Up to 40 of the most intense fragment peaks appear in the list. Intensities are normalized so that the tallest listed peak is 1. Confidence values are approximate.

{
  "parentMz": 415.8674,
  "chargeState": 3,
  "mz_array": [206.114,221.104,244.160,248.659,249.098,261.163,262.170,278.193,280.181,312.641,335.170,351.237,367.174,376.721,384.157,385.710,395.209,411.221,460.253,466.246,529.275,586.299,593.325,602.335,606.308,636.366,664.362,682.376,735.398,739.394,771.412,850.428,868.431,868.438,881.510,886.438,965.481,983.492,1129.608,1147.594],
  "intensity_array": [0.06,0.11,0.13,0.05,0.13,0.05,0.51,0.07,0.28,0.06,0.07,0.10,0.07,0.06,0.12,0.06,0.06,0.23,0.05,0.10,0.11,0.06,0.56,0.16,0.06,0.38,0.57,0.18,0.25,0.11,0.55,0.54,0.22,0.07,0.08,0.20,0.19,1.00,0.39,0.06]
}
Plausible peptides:
  EHR[+6.0201]LS[+79.9663]AADEK[+4.0251]	confident, 99%
Mass error: +0.6 ppm | Intensity explained: 22% | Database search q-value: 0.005 | From protein: Transport and Golgi organization protein 1 homolog (MIA3, Q5JRA6) | Location: 1549-1558 | Protein's organism: Homo sapiens | Order not fixed by the main ion series: E1-A6, E9-K10
Assigned peaks: b3-H2O++ = 206.114, b2-H2O = 249.098, y2-H2O = 262.170, y2 = 280.181, y3 = 395.209, b3-H2O = 411.221, y4 = 466.246, y6-H3PO4 = 606.308, b6-H3PO4 = 682.376, b8-H3PO4 = 868.438, y8-H3PO4 = 881.510

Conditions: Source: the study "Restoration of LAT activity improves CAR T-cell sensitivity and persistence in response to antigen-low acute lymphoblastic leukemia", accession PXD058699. Source species: Homo sapiens. The peptides come from proteins digested with trypsin. What were the spectra measured on? Q Exactive HF-X. Multiply charged fragments may be listed at their singly charged m/z, since the data were charge-deconvoluted.